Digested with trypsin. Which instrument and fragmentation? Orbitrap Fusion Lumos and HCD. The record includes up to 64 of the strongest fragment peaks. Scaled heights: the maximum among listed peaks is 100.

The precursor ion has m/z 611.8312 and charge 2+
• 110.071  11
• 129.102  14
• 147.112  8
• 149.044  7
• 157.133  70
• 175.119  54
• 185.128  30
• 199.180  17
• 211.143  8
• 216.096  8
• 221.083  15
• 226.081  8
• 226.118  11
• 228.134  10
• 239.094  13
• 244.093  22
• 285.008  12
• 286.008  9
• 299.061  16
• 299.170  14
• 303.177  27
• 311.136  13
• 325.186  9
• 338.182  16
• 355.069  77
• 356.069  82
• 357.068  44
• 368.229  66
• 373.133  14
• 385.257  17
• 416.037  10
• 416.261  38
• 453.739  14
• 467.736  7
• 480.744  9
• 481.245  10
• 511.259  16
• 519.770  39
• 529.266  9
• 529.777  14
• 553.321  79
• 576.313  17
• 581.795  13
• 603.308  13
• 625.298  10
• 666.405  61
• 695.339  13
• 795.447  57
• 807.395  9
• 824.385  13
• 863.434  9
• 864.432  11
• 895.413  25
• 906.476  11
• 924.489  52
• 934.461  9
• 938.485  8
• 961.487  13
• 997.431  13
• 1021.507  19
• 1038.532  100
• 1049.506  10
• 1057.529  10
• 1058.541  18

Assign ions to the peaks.
175.119 y1 +R, 303.177 y2 +Q, 416.261 y3 +L, 553.321 y4 +H, 666.405 y5 +L, 795.447 y6 +E, 924.489 y7 +E, 1038.532 y8 +N, 519.770 y8^2, 576.313 y9^2 +L, 185.128 b2 +AL, 299.170 b3 +N, 807.395 b7, 906.476 y7-H2O, 453.739 y7-H2O^2, 1021.507 y8-NH3, 511.259 y8-NH3^2, 157.133 a2, 216.096 int. NE-CO, 226.081 int. NE-H2O, 228.134 int. LN, 244.093 int. NE, 373.133 int. NEE, 110.071 immonium H

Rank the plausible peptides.
ALNEELHLQR
How sure: high

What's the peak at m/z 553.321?
For m/z 553.321, the assignment is y4: the last 4 residues (HLQR), charge 1+.

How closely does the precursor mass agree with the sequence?
Theoretical m/z 611.8306; mass error +1.0 ppm.

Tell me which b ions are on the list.
b2, b3 and b7.

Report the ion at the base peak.
At m/z 1038.532: y8, corresponding to the last 8 residues (NEELHLQR), charge 1+.